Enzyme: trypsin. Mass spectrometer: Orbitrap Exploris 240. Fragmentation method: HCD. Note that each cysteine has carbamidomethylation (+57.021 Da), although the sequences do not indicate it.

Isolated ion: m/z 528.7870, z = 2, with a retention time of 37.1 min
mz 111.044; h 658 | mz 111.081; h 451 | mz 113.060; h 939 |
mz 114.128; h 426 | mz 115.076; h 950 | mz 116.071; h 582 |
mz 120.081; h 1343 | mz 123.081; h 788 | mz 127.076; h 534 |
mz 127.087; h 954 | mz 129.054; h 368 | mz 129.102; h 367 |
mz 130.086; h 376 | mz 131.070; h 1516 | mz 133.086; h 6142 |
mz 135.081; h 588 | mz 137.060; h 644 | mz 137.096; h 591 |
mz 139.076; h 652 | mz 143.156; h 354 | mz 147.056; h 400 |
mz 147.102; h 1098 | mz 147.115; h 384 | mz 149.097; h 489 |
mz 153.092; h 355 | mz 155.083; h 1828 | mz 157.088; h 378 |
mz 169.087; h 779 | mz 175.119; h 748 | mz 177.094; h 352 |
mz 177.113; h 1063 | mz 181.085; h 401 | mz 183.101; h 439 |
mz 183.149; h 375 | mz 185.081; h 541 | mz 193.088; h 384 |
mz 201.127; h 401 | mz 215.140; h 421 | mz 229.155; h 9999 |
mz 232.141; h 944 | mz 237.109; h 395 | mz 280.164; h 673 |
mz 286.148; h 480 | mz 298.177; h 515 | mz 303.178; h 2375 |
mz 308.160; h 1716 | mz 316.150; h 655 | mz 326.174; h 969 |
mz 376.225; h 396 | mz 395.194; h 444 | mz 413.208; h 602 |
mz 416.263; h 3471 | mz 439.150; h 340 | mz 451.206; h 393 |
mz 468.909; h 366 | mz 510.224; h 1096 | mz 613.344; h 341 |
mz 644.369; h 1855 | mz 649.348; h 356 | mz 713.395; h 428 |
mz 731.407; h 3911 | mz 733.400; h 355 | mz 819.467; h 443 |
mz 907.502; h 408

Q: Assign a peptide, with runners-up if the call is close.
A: (pyro)-QTISDIIAGR
Chance of being right: 0.99
Alternatives: none

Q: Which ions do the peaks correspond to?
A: y1 at 175.119; y2 at 232.141; y3-NH3 at 286.148; a3 at 298.177; y3 at 303.178; b3-H2O at 308.160; internal-ISD at 316.150; b3 at 326.174; b4-H2O at 395.194; b4 at 413.208; y4 at 416.263; b5-H2O at 510.224; y6 at 644.369; y7-H2O at 713.395; y7 at 731.407